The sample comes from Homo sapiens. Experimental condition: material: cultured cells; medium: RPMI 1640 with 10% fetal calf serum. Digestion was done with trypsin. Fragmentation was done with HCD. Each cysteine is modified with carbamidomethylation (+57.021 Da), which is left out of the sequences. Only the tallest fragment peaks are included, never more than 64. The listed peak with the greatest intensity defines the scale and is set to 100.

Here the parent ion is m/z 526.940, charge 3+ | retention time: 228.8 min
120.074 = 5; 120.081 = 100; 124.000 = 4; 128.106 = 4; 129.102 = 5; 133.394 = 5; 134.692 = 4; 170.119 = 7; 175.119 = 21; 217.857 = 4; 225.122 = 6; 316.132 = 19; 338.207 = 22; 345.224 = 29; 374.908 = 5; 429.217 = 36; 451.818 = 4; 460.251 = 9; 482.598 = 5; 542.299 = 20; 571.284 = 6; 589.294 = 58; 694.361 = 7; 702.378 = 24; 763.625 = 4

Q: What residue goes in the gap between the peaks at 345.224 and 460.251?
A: Observed difference: 115.027. Matching residue: aspartate (D). Residue mass: 115.027.

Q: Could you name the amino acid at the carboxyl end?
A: Arginine, i.e. R.

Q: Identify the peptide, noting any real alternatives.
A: [+42.0106]-LCLISTFLEDGIR [fairly confident, 90%]

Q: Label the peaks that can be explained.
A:
ion	m/z
imm F	120.081
y5	589.294
b3	429.217
y3	345.224
y6	702.378
y1	175.119
b4	542.299
b2	316.132
y4	460.251
y5-18	571.284
a1	128.106

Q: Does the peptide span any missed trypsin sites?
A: None were missed.